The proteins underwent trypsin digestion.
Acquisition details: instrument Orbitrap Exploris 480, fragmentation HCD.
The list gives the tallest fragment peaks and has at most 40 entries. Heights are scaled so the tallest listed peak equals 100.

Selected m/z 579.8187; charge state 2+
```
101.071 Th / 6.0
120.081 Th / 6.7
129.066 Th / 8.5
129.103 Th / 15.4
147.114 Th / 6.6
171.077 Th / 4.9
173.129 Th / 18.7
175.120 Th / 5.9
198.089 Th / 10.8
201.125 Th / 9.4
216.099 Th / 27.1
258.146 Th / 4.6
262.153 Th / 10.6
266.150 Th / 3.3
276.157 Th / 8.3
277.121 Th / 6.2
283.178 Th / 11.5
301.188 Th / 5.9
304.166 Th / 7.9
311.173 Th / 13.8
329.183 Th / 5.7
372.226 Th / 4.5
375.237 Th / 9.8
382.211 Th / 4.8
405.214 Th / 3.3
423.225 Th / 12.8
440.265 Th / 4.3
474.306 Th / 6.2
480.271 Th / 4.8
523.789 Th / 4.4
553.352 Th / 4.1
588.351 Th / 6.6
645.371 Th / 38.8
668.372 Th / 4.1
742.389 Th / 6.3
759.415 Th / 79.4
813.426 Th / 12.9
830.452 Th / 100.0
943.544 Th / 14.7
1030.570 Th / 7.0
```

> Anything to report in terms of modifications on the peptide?
The answer is no.

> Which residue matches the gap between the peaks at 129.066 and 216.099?
The interval measures 87.033 and matches serine (S), residue mass 87.032.

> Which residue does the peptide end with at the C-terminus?
R, arginine.

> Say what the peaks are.
  101.071 a2
  129.066 b2
  173.129 internal SL-CO
  175.120 y1
  198.089 b3-H2O
  201.125 internal SL
  216.099 b3
  262.153 y2
  301.188 a4
  311.173 b4-H2O
  329.183 b4
  375.237 y3
  382.211 b5-H2O
  474.306 y4
  588.351 y5
  645.371 y6
  742.389 y7-NH3
  759.415 y7
  813.426 y8-NH3
  830.452 y8
  943.544 y9
  1030.570 y10

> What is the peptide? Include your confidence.
#1 GASLANGNVISR: firm